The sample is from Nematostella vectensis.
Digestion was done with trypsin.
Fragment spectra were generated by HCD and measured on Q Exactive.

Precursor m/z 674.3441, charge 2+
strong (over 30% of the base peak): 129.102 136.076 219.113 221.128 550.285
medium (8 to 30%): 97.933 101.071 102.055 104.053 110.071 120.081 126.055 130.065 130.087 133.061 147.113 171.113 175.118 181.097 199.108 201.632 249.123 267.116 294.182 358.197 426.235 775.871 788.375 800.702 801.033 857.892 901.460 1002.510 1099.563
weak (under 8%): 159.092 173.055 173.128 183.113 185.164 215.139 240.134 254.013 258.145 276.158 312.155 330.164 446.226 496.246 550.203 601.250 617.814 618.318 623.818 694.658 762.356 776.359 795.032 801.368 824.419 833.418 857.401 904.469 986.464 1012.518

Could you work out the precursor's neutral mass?
Evaluating 2 × (m/z − 1.00728) gives 1346.674 Da.

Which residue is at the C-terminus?
It is lysine (K).

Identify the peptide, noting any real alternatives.
TFPTLNPATEEK - 0.99

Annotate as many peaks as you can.
m/z 221.13: a2
m/z 550.29: y10++
m/z 129.10: y1-H2O
m/z 1099.56: y10
m/z 120.08: imm. F
m/z 901.46: y8
m/z 788.38: y7
m/z 249.12: b2
m/z 1002.51: y9
m/z 147.11: y1
m/z 426.24: internal PTLN
m/z 102.06: imm. E
m/z 130.09: y1-NH3
m/z 258.15: y2-H2O
m/z 623.82: y11++
m/z 276.16: y2

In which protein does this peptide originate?
Aldehyde dehydrogenase domain-containing protein (NEMVEDRAFT_v1g245626, A7SJA5), residues 25 to 36.

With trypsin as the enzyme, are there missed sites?
None were missed.

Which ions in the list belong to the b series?
b2.